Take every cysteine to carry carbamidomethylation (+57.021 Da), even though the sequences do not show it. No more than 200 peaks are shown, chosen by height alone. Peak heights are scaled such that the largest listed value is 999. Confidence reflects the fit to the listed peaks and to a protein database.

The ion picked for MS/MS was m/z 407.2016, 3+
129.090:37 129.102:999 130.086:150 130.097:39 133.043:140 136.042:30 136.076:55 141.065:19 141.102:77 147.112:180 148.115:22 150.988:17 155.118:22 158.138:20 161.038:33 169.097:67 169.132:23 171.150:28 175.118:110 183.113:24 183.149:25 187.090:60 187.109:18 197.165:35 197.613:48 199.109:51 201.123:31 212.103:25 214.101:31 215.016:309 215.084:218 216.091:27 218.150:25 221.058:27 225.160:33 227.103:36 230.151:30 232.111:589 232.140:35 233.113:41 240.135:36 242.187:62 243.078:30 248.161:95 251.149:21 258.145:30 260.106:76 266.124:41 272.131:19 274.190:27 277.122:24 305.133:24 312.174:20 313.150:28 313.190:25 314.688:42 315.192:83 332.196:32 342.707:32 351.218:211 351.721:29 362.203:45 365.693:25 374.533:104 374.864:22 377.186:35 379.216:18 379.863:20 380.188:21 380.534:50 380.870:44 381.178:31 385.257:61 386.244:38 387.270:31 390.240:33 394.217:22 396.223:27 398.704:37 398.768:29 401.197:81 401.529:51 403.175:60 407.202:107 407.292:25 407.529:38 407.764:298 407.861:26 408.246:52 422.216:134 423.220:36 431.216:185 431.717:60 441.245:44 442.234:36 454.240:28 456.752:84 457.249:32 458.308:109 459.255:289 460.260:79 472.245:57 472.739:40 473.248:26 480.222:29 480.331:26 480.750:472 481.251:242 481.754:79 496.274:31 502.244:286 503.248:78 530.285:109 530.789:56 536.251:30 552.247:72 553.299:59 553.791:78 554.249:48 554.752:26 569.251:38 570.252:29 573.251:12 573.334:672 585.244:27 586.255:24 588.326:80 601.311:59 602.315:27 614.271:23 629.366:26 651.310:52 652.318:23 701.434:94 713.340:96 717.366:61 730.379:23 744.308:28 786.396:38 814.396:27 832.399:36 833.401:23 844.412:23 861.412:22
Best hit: CVVMRDPNTK 0.99
Modified residues: only the fixed ones
Precursor mass error: -1.6 ppm
Share of listed intensity explained: 46%
Neutral mass: 1218.583 Da
Termini: one end was not made by the enzyme
Order taken from the database: R5-D6
Annotated peaks: 147.112: y1 | 248.161: y2 | 362.203: y3 | 459.255: y4 | 730.379: y6 | 365.693: y6++ | 431.216: y7++ | 480.750: y8++ | 530.285: y9++ | 260.106: b2 | 381.178: b6++ | 129.102: y1-H2O | 130.086: y1-NH3 | 230.151: y2-H2O | 441.245: y4-H2O | 442.234: y4-NH3 | 422.216: y7-H2O++ | 744.308: b6-NH3 | 133.043: a1 | 232.111: a2 | 401.197: precursor-H2O+++ | 407.202: precursor+++ | 313.150: internal-PNT | 403.175: internal-MRD | 502.244: internal-VMRD | 148.115: y1 iso1 | 233.113: a2 iso1 | 401.529: precursor-H2O+++ iso1 | 431.717: y7++ iso1 | 460.260: y4 iso1 | 481.251: y8++ iso1 | 481.754: y8++ iso2 | 503.248: internal-VMRD iso1 | 530.789: y9++ iso1

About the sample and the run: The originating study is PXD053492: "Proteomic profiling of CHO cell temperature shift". The material is from Cricetulus griseus. Recorded for this sample: strain: CHO-K1 (monoclonal antibody producing); material: cells; medium: SFM-II; treatment: 37 °C (no shift). Protein cleavage by trypsin. These are HCD spectra acquired on Orbitrap Eclipse.